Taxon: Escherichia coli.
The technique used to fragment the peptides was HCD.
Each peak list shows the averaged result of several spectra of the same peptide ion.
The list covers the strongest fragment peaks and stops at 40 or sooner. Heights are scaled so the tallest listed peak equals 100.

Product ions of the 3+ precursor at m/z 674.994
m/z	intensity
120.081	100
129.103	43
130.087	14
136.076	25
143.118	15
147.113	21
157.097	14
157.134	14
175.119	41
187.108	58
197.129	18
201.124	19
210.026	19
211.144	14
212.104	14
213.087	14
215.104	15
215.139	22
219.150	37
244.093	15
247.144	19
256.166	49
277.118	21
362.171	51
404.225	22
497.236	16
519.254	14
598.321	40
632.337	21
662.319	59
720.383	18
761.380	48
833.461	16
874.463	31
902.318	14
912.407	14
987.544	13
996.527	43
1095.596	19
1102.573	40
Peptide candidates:
1. DVQTAVFEIETQPAM(ox)AEK [60%]
2. another sequence or form [40%]
Fragment annotation: Imm-F 120.081, y1-H2O 129.103, y1-NH3 130.087, y1 147.113, a2 187.108, b2 215.104, b5-H2O 497.236, y6-CH4SO 598.321, y6 662.319, b7 761.380